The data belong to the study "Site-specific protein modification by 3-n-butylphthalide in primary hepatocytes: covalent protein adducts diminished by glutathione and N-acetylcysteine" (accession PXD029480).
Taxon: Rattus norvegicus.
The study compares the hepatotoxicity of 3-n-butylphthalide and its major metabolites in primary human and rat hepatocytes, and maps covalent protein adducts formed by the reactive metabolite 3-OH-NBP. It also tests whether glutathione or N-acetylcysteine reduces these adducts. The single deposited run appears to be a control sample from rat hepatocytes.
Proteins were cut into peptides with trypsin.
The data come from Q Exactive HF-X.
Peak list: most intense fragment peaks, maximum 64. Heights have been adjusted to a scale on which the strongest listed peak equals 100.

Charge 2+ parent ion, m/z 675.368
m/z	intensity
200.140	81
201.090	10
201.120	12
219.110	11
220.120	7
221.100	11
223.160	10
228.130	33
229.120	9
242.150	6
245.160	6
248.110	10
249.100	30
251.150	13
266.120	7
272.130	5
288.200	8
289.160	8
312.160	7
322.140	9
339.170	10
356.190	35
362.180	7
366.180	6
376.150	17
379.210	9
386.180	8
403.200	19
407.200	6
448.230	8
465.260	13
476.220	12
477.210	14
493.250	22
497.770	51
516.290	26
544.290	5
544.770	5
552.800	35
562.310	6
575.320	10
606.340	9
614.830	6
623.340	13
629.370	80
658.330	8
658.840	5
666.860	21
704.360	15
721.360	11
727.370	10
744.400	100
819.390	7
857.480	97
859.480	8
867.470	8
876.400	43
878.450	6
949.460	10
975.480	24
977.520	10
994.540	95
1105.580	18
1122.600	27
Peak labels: y2 (289.160); y3 (403.200); y4 (516.290); y5 (629.370); y6 (744.400); y7 (857.480); y8 (994.540); y8^2 (497.770); y9 (1122.600); b2 (228.130); b3 (356.190); b4 (493.250); b5 (606.340); b6 (721.360); y2-NH3 (272.130); y3-NH3 (386.180); y6-NH3 (727.370); y8-NH3 (977.520); y9-NH3 (1105.580); y9-H2O^2 (552.800); b3-NH3 (339.170); b4-NH3 (476.220); b8-H2O^2 (465.260); a2 (200.140); prec-NH3^2 (666.860); int. LQ (242.150); int. HL (251.150); int. LQH (379.210)
Interpretation: NLQHLDLLNNR
Posterior probability: 0.99
Other possibilities: none
Mods: none
Elemental formula: C57H96N20O18
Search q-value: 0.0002
Taxon: Rattus norvegicus
Order taken from the database: N1-L2, N10-R11